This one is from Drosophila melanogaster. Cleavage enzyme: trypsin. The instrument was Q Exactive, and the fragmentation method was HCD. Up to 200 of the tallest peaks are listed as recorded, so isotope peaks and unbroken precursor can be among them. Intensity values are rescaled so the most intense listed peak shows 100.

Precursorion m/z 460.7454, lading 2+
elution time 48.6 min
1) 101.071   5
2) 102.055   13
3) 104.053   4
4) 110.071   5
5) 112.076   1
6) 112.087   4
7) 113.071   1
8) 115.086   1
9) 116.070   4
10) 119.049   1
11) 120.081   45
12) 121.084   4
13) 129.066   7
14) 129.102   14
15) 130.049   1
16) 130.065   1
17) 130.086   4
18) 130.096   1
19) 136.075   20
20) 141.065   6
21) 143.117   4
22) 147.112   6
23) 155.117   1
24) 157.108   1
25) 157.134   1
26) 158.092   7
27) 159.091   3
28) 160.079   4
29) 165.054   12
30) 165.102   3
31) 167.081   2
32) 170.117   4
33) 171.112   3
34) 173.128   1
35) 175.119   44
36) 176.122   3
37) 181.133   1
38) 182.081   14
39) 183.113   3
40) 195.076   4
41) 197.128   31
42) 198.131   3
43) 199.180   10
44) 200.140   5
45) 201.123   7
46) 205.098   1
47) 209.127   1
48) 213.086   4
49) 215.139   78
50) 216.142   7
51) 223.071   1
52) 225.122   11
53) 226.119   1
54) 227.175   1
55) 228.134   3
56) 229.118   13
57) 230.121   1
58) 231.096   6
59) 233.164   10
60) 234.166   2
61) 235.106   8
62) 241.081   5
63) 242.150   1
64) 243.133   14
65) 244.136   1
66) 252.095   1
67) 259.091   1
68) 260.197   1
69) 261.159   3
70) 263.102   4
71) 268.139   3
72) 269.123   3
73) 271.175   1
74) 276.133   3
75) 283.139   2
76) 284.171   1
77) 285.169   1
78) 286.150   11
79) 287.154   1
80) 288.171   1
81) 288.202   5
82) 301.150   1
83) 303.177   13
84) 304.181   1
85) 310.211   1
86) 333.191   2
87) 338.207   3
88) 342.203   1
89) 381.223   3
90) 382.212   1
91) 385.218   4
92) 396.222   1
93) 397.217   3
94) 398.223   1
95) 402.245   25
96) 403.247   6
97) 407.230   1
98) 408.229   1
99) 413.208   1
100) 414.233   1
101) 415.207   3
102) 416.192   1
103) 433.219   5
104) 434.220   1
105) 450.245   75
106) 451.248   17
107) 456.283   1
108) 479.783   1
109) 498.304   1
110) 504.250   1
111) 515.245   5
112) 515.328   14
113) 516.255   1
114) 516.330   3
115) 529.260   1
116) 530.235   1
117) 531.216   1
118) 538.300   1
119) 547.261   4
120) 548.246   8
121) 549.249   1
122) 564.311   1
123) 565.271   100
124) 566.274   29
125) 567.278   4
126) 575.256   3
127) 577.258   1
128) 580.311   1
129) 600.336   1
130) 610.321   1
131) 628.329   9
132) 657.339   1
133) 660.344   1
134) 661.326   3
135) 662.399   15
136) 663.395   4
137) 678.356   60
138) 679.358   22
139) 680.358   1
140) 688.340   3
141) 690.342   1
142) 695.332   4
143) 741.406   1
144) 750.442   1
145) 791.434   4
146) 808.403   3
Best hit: ELIDFQR
Match probability: 0.99
Mass error: -0.1 ppm
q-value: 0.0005
Species: Drosophila melanogaster
Order not shown by the fragments: none
Labelled peaks:
mz,ion
175.119,y1
303.177,y2
450.245,y3
565.271,y4
283.139,y4^2+
678.356,y5
791.434,y6
396.222,y6^2+
243.133,b2
157.108,y1-18
158.092,y1-17
286.150,y2-17
433.219,y3-17
547.261,y4-18
548.246,y4-17
660.344,y5-18
661.326,y5-17
225.122,b2-18
338.207,b3-18
102.055,a1
215.139,a2
199.180,internal LI-28
201.123,internal ID-28
227.175,internal LI
229.118,internal ID
235.106,internal DF-28
263.102,internal DF
276.133,internal FQ
342.203,internal LID
101.071,imm(Q)
112.087,imm(R-17)
120.081,imm(F)
121.084,imm(F) M+1
176.122,y1 M+1
216.142,a2 M+1
230.121,internal ID M+1
244.136,b2 M+1
287.154,y2-17 M+1
304.181,y2 M+1
434.220,y3-17 M+1
451.248,y3 M+1
549.249,y4-17 M+1
566.274,y4 M+1
567.278,y4 M+2
679.358,y5 M+1
680.358,y5 M+2